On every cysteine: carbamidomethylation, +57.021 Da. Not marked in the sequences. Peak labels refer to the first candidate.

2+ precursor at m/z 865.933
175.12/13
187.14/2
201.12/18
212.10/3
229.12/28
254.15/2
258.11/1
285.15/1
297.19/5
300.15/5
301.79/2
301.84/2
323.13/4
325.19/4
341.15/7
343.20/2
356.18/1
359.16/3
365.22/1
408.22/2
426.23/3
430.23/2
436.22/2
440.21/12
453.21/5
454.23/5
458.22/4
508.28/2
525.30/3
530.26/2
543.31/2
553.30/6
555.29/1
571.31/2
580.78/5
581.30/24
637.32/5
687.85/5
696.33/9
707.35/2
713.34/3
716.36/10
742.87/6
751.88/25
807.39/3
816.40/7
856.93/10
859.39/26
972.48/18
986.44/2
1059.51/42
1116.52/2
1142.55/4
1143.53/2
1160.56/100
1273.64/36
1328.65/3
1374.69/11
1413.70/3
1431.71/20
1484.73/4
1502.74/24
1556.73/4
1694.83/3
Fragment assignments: y1 175.12; a2 201.12; b2 229.12; int(EAG) 258.11; b3 300.15; int(AGTI) 343.20; int(EAGT) 359.16; a5 430.23; b5-18 440.21; y3 453.21; b5 458.22; y8^2 530.26; a6 543.31; b6-18 553.30; b6 571.31; y9^2 580.78; y4 581.30; y10^2 637.32; y11^2 687.85; y5 696.33; y12-18^2 707.35; y12^2 716.36; y13-18^2 742.87; y13^2 751.88; y14-18^2 807.39; y14^2 816.40; precursor-18^2 856.93; y6 859.39; y7 972.48; y8 1059.51; y9-18 1142.55; y9-17 1143.53; y9 1160.56; y10 1273.64; y11 1374.69; y12-18 1413.70; y12 1431.71; y13-18 1484.73; y13 1502.74; b14 1556.73
Proposed peptide: VEAGTITSLYDKYDR
Match probability: 0.99
Mods: none | Elemental formula: C76H119N19O27 | Calculated monoisotopic mass: 1729.8523 Da | Share of listed intensity explained: 89% | Bonds covered: 13 of 14 | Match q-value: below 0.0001 | Source protein: Alpha-mannosidase (SMACR_00353, A0A8S8ZHH8) | Position in protein: 731-745 | Order not shown by the fragments: Y13-D14

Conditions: The sample material stems from Sordaria macrospora. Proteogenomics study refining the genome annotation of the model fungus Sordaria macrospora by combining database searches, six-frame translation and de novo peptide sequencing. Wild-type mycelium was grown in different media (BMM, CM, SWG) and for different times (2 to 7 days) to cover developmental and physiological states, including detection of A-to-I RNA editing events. The proteins had been digested by trypsin.